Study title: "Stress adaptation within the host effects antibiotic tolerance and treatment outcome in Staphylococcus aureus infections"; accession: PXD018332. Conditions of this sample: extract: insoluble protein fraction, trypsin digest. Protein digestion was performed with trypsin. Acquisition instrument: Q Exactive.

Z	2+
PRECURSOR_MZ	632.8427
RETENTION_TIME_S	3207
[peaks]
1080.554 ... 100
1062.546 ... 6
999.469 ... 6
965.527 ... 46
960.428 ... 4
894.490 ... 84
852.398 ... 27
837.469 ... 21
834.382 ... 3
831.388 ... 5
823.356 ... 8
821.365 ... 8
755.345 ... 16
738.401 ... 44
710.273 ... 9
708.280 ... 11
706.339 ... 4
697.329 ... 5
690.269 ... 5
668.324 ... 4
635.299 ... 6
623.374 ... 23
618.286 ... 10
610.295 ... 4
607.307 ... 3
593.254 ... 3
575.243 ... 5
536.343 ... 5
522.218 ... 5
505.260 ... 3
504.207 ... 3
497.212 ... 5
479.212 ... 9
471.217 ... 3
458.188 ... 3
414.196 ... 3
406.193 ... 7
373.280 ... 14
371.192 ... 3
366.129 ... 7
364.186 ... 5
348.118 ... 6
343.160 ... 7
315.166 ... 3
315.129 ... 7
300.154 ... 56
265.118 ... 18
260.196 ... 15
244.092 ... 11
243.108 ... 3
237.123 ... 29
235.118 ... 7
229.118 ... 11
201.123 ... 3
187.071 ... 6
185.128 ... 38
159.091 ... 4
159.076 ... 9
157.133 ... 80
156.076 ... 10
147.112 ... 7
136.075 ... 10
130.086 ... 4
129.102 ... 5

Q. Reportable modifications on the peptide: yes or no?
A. No modification to report.

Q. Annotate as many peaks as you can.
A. [(147.112, "y1 +K"), (260.196, "y2 +L"), (373.280, "y3 +I"), (536.343, "y4 +Y"), (623.374, "y5 +S"), (738.401, "y6 +D"), (837.469, "y7 +V"), (894.490, "y8 +G"), (965.527, "y9 +A"), (1080.554, "y10 +D"), (185.128, "b2 +AL"), (300.154, "b3 +D"), (371.192, "b4 +A"), (129.102, "y1-18"), (130.086, "y1-17"), (1062.546, "y10-18"), (157.133, "a2"), (159.076, "int. DA-28"), (187.071, "int. DA"), (201.123, "int. LD-28"), (229.118, "int. LD"), (244.092, "int. DAG"), (343.160, "int. DAGV"), (348.118, "int. DSY-18"), (364.186, "int. SYI"), (366.129, "int. DSY"), (479.212, "int. DSYI"), (136.075, "Y immonium")]

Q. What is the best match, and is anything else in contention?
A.
  ALDAGVDSYILK - 99%

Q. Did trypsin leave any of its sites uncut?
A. Zero missed sites.

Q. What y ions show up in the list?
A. y1, y2, y3, y4, y5, y6, y7, y8, y9 and y10.

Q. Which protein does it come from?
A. Response regulator protein VraR (vraR, Q7A2Q1), residues 94 to 105.

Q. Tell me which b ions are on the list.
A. b2, b3 and b4.